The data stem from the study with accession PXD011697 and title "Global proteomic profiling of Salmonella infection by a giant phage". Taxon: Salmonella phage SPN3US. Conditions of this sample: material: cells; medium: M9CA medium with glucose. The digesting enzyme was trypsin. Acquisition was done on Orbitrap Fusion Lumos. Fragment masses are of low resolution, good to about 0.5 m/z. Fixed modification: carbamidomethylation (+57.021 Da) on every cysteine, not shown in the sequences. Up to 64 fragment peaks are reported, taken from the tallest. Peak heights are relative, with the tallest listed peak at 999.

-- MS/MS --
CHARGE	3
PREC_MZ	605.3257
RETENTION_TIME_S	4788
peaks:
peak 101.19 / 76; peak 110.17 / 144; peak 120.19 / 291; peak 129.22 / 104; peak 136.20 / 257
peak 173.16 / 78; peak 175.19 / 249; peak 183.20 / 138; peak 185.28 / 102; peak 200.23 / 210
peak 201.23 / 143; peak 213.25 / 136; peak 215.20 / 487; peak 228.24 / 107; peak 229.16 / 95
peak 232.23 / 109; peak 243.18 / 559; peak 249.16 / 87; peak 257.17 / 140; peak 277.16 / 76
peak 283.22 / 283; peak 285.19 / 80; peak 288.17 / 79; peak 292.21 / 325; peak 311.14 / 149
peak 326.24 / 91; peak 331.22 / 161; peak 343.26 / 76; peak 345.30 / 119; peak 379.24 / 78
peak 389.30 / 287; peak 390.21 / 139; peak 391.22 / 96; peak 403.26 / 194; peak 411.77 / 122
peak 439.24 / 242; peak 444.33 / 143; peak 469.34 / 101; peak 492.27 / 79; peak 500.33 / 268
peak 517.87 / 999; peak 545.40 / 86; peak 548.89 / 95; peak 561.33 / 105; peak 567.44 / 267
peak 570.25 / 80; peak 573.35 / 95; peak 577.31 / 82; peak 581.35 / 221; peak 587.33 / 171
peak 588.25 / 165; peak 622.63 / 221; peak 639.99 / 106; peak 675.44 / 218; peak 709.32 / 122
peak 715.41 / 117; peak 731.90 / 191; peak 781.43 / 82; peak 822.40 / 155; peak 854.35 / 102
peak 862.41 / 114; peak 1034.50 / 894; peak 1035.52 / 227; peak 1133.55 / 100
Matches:
1. LEFYQVPDLQHIVGR (firm)
Formula: C84H128N22O23 | Precursor mass error: +1.7 ppm | Bonds covered: 12 of 14 | Observed mass: 1812.955 Da | Residues whose order the peaks leave open: L1-E2, F3-Y4
Ion assignments:
  110.17 imm(H)
  120.19 imm(F)
  136.20 imm(Y)
  175.19 y1
  215.20 a2
  232.23 y2
  243.18 b2
  277.16 b4++
  331.22 y3
  411.77 y7++
  439.24 b7++
  444.33 y4
  469.34 y8++
  517.87 y9++
  567.44 y10++
  581.35 y5
  709.32 y6
  822.40 y7
  1034.50 y9
  1035.52 y9 isotope
  1133.55 y10